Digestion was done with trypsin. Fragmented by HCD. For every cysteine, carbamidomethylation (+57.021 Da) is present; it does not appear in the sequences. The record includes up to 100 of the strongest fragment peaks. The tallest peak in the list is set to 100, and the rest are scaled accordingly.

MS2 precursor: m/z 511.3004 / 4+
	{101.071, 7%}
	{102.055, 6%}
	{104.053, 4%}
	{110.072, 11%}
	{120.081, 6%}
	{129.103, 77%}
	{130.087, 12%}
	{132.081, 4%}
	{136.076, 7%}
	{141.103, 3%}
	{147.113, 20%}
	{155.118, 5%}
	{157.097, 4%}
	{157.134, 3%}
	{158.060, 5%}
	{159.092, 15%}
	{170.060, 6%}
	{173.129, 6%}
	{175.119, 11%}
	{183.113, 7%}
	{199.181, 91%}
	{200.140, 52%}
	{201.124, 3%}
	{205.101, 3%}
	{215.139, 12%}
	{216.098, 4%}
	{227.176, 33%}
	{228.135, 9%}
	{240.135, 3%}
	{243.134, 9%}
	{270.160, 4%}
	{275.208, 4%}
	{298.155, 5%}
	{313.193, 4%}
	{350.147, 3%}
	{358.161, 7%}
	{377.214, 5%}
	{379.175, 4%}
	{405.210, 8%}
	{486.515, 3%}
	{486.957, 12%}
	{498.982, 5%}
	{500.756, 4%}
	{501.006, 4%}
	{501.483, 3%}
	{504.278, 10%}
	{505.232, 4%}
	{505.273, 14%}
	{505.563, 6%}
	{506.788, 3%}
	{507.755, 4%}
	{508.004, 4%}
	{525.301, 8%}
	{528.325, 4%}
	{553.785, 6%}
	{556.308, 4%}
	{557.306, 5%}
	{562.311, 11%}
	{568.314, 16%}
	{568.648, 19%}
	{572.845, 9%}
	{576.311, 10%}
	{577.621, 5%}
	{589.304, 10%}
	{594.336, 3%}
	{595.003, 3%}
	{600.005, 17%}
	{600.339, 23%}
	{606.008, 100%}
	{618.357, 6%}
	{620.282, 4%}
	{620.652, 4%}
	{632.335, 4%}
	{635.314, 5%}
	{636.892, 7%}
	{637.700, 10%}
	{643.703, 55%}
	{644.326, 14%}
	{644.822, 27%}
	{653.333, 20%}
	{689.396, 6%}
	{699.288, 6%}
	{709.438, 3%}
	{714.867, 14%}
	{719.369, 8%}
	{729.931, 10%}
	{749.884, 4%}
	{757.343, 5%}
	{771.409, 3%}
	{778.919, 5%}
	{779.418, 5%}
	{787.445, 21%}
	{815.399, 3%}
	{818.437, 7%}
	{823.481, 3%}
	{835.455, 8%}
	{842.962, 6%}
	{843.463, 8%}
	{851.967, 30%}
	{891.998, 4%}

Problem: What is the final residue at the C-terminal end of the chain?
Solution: K, that is, lysine.

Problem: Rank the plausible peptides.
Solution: ILIEDWKKAREEKQKK - 99%

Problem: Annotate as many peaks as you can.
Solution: 606.008 is y14+++ | 199.181 is a2 | 129.103 is y1-H2O | 643.703 is y15+++ | 200.140 is int(KA) | 227.176 is b2 | 851.967 is y13++ | 787.445 is y12++ | 147.113 is y1 | 568.648 is y13+++ 13C | 568.314 is y13+++ | 159.092 is imm. W | 215.139 is int(IE-CO) | 130.087 is y1-NH3 | 486.957 is y11+++ | 729.931 is y11++ | 572.845 is y9++ | 243.134 is int(IE) | 525.301 is y12+++ | 843.463 is y13-H2O++ 13C | 636.892 is y10++ | 101.071 is imm. Q | 358.161 is int(IED) | 102.055 is imm. E | 842.962 is y13-H2O++ | 275.208 is y2

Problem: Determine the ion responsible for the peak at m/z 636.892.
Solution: The ion observed at m/z 636.892 is y10++. It represents the last 10 residues (KKAREEKQKK), charge 2+.

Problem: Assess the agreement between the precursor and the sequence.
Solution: A theoretical m/z of 511.2994 puts the error at +2.0 ppm.

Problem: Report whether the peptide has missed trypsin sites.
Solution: 5, namely after K7, K8, R10, K13 and K15.

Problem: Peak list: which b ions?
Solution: b2.